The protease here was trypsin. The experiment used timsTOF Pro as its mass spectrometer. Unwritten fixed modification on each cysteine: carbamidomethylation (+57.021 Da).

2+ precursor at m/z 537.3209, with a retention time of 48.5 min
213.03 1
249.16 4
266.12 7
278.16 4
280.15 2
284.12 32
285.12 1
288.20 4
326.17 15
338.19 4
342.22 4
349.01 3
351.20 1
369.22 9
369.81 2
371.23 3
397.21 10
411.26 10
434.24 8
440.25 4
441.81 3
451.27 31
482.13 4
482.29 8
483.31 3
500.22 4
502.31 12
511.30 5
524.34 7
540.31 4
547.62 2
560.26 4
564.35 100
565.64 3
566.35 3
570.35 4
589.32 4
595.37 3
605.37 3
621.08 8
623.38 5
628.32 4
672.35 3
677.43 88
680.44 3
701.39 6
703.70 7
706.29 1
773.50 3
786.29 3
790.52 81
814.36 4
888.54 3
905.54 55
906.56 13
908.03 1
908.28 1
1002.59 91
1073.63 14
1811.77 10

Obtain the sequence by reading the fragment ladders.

The precursor's neutral mass is 1072.627 Da, given m/z 537.3209 and charge 2+.

Here is the y series, read from the C-terminus and starting from water plus a proton (19.018):
y2 288.20: +269.18 = perhaps L/I + R (order unknown)
y3 451.27: +163.07 = Y
y4 564.35: +113.08 = L/I
y5 677.43: +113.08 = L/I
y6 790.52: +113.09 = L/I
y7 905.54: +115.02 = D
y8 1002.59: +97.05 = P
MH+ minus the last y ion: 71.04 = A

Reading the b ions from the N-terminus, with a proton (1.007) as the start:
b(n) 284.12: +283.11 = perhaps P + W (order unknown)
b(n) 397.21: +113.09 = L/I
b(n) 623.38: +226.17 = a mass that would fit L/I + L/I
MH+ minus water minus the last b ion: 432.24 = an open gap

These steps get as far as APDLLLY[269.18], leaving the gaps open. Mass does not tell L from I, so L stands for either.

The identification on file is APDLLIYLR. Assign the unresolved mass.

The gap of 269.18 is LR, calculated 269.185.
Calculated mass 1072.628 Da; observed 1072.627 Da.

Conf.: 0.99
Fragment annotation: y2 = 288.20, y3 = 451.27, y4 = 564.35, y5 = 677.43, y6 = 790.52, y7 = 905.54, y8 = 1002.59, b3 = 284.12, b4 = 397.21, b6 = 623.38, y3-NH3 = 434.24, y6-NH3 = 773.50, b6-H2O = 605.37, precursor = 1073.63